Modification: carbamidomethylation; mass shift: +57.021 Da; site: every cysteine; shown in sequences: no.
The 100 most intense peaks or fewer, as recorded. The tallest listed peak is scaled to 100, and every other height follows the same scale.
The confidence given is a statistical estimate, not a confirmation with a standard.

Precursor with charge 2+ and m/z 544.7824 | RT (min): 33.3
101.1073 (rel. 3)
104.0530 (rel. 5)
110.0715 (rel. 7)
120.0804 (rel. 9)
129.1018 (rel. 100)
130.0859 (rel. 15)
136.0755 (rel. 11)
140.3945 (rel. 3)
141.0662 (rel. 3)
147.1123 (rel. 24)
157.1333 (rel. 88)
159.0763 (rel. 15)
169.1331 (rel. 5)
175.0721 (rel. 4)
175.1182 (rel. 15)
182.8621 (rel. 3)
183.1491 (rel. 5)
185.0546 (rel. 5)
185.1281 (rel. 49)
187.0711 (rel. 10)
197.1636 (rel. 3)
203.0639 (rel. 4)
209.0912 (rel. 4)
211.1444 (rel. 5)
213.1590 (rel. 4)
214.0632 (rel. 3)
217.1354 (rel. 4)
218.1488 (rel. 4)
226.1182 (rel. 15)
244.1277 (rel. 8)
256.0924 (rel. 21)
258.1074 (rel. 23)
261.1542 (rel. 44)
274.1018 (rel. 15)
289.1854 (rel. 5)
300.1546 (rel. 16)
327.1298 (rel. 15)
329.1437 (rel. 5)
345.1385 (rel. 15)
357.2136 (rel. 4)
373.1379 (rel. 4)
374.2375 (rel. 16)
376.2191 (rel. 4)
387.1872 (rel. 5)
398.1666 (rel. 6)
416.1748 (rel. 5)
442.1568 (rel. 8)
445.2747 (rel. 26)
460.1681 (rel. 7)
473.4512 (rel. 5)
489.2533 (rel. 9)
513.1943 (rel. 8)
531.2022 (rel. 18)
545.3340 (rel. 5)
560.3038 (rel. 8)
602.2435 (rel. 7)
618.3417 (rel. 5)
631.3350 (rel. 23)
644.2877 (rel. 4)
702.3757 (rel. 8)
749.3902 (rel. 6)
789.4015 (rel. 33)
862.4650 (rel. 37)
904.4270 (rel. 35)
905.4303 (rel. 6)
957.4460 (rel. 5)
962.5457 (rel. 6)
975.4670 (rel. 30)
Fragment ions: 147.1123 y1, 261.1542 y2, 374.2375 y3, 445.2747 y4, 560.3038 y5, 631.3350 y6, 702.3757 y7, 789.4015 y8, 904.4270 y9, 975.4670 y10, 185.1281 b2, 300.1546 b3, 387.1872 b4, 644.2877 b7, 129.1018 y1-H2O, 130.0859 y1-NH3, 244.1277 y2-NH3, 357.2136 y3-NH3, 957.4460 y10-H2O, 157.1333 a2, 141.0662 internal SA-H2O, 159.0763 internal SA, 175.0721 internal DS-CO, 185.0546 internal DS-H2O, 187.0711 internal AD, 203.0639 internal DS, 256.0924 internal ADS-H2O, 258.1074 internal AAD, 274.1018 internal ADS, 329.1437 internal AADA, 345.1385 internal ADSA, 101.1073 immonium K, 905.4303 y9 isotope
Putative peptide: IADSAADALNK
Reliability: almost certain, 99%
Backbone bonds with an ion: 10 of 10
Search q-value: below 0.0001
From protein: Uncharacterized protein (HMPREF9195_00692, A0AA87TGZ4)
Measured neutral mass: 1087.550 Da

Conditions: Experimental condition: material: cell pellet. Protease used: trypsin. The mass spectrometer used for acquisition was Q Exactive.